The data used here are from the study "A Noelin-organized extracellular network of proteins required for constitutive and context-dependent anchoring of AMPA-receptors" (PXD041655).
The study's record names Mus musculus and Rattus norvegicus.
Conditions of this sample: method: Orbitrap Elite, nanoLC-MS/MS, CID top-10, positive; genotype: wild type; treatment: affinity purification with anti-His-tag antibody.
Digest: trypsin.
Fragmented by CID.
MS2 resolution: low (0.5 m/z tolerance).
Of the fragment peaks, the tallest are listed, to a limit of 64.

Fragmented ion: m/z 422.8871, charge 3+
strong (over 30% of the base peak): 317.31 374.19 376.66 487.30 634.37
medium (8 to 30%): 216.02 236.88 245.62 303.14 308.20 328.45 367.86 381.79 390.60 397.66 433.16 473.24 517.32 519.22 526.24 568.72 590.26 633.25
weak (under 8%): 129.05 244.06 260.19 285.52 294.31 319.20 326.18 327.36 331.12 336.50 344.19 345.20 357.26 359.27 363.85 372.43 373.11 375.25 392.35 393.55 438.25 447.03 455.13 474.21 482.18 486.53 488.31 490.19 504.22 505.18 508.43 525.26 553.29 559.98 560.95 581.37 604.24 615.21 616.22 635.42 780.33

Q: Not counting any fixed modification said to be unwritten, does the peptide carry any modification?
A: Reportable modification: yes; carbamidomethylation on C5.

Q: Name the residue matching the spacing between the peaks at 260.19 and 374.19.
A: Gap of 114.00 observed, consistent with residue mass 114.04 for asparagine (N).

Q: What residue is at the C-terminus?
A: K, that is, lysine.

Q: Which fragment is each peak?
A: 260.19 y2 +LK | 374.19 y3 +N | 487.30 y4 +L | 634.37 y5 +F | 397.66 y6++ +C[+57.0215] | 526.24 y8++ +QE | 590.26 y9++ +K | 216.02 b2 +SK | 344.19 b3 +Q | 473.24 b4 +E | 633.25 b5 +C[+57.0215] | 317.31 b5++ | 780.33 b6 +F | 390.60 b6++ | 504.22 b8++ +LN | 129.05 y1-H2O | 517.32 y8-H2O++ | 326.18 b3-H2O | 615.21 b5-H2O | 308.20 b5-H2O++ | 381.79 b6-H2O++ | 375.25 y3 M+1 | 474.21 b4 M+1 | 488.31 y4 M+1 | 635.42 y5 M+1

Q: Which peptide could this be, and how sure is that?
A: SKQEC[+57.0215]FLNLK - 99%

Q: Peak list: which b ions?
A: b2, b3, b4, b5, b6 and b8.

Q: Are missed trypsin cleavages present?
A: The enzyme failed to cut after K2, giving a count of 1.

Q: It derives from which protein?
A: Vacuolar protein sorting 13D (Vps13d, B1ART2, Mus musculus), residues 1279 to 1288 (other genes whose proteins hold it: 2).

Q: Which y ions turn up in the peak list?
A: y2, y3, y4, y5, y6, y8 and y9.